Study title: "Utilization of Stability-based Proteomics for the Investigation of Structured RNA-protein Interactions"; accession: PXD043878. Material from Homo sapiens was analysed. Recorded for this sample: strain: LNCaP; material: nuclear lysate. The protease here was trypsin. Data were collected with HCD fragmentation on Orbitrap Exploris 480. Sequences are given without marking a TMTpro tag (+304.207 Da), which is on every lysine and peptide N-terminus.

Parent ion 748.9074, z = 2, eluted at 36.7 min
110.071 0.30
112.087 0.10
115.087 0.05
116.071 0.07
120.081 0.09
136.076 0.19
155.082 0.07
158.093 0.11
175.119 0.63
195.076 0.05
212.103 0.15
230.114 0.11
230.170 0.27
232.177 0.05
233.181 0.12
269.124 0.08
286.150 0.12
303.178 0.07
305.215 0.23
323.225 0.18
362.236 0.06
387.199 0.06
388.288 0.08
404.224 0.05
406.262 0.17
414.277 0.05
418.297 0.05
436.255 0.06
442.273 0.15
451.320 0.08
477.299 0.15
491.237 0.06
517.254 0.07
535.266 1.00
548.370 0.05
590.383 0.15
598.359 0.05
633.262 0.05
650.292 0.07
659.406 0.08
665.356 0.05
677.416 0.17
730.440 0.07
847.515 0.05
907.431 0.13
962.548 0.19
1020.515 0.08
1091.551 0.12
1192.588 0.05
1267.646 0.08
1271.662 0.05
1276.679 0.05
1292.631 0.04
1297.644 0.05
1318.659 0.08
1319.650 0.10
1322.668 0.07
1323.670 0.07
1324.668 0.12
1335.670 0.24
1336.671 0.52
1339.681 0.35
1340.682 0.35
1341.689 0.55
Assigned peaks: R-NH3 immonium 112.087, y1-NH3 158.093, y1 175.119, y2-NH3 286.150, y2 303.178, tag ion 305.215, y3-NH3 387.199, y3 404.224, b1 406.262, b2 477.299, y4-H2O 517.254, y4 535.266, b3 590.383, y5-NH3 633.262, y5 650.292, b4-H2O 659.406, b4 677.416, b5-H2O 730.440, b6 847.515, y8 907.431, b7 962.548, y9 1020.515, y10 1091.551
Proposed sequence: TALSAVDMTQR
Chance of being right: 99%
PTMs: only the fixed ones | Chemical formula: C56[13C]7H110N16[15N]2O21S | Mass error: +0.9 ppm | Intensity explained: 43% | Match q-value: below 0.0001 | Source protein: DNA-directed RNA polymerase I subunit RPA1 (POLR1A, O95602) | Location: 505-515 | Organism: Homo sapiens | Precursor neutral mass: 1495.800 Da